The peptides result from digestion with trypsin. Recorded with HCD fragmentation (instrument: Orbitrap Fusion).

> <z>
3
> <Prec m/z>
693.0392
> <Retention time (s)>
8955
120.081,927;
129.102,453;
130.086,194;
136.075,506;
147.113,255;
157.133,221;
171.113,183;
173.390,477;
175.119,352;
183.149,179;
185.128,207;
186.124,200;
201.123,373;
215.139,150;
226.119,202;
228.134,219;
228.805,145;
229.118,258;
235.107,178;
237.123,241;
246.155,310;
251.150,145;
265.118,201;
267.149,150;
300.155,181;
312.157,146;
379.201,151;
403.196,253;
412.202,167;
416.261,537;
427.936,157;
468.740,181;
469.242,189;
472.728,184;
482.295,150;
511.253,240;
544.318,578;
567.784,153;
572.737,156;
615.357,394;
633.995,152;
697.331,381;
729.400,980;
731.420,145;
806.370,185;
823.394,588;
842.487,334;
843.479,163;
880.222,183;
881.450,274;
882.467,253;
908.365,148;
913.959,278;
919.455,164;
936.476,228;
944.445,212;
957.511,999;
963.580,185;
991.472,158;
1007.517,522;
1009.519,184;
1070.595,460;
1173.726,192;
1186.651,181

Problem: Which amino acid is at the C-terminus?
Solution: R, arginine.

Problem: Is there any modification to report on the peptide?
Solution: No, nothing to report.

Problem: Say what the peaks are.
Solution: 175.119 [y1], 246.155 [y2], 416.261 [y4], 544.318 [y5], 615.357 [y6], 729.400 [y7], 842.487 [y8], 957.511 [y9], 1070.595 [y10], 171.113 [b2], 511.253 [b5], 823.394 [b8], 936.476 [b9], 1007.517 [b10], 806.370 [b8-NH3], 919.455 [b9-NH3], 300.155 [internal-AID]

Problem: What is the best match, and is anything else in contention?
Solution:
1. IGPNEPSQLAIDLNAQGLAR 0.99

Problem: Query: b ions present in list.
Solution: b2, b5, b8, b9 and b10.